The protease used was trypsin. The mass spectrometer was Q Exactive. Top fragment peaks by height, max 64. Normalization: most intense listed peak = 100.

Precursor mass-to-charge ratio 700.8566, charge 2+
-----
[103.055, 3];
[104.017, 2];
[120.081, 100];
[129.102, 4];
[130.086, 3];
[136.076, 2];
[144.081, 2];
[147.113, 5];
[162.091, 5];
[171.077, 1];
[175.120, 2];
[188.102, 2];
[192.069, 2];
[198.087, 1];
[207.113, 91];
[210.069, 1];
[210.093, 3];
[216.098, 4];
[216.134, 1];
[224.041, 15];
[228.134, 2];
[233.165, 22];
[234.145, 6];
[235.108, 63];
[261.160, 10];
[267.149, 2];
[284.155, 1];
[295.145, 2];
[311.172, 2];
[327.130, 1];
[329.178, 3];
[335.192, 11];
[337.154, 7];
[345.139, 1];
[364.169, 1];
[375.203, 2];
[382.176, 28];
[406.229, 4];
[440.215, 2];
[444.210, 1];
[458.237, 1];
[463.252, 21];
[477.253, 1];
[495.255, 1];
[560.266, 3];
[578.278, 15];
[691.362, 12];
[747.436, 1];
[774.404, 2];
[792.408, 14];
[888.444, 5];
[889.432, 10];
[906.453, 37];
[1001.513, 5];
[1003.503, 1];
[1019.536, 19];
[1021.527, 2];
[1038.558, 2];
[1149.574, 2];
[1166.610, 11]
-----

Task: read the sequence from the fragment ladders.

Precursor neutral mass is 1399.699 Da (m/z 700.8566, charge state 2+).

y series, C-terminal residue first, counted from water plus a proton (19.018):
y1 147.113: +128.095 = K
y2 234.145: +87.032 = S
y3 335.192: +101.047 = T
y4 406.229: +71.037 = A
y5 463.252: +57.023 = G
y6 578.278: +115.026 = D
y7 691.362: +113.084 = L/I
y8 792.408: +101.046 = T
y9 906.453: +114.045 = N
y10 1019.536: +113.083 = L/I
y11 1166.610: +147.074 = F
MH+ - last y ion: 234.10 = a gap consistent with A + Y, or F + S, or H + P

The b series is read from the N-terminus and starts from a proton (1.007):
b2 235.108: +234.101 = a gap consistent with A + Y, or F + S, or H + P
b3 382.176: +147.068 = F
b4 495.255: +113.079 = L/I

The steps fix <234.101>FLNTLDGATSK, where a mass stands for residues that they leave open. L stands for leucine or isoleucine, which have the same mass.

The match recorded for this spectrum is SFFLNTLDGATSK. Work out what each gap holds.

Gap 234.101 -> SF (234.100)
Calculated mass 1399.698 Da; observed 1399.699 Da.

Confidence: almost certain, 99%
Peak assignments:
- 120.081: imm(F)
- 129.102: y_1-H2O
- 130.086: y_1-NH3
- 147.113: y_1
- 188.102: internal-NT-CO
- 198.087: internal-NT-H2O
- 207.113: a_2
- 216.098: internal-NT
- 216.134: y_2-H2O
- 228.134: internal-LN
- 233.165: internal-FL-CO
- 234.145: y_2
- 235.108: b_2
- 261.160: internal-FL
- 267.149: internal-FF-CO
- 295.145: internal-FF
- 335.192: y_3
- 345.139: internal-DGAT
- 364.169: b_3-H2O
- 375.203: internal-FLN
- 382.176: b_3
- 406.229: y_4
- 444.210: internal-NTLD
- 463.252: y_5
- 477.253: b_4-H2O
- 495.255: b_4
- 560.266: y_6-H2O
- 578.278: y_6
- 691.362: y_7
- 774.404: y_8-H2O
- 792.408: y_8
- 888.444: y_9-H2O
- 889.432: y_9-NH3
- 906.453: y_9
- 1019.536: y_10
- 1166.610: y_11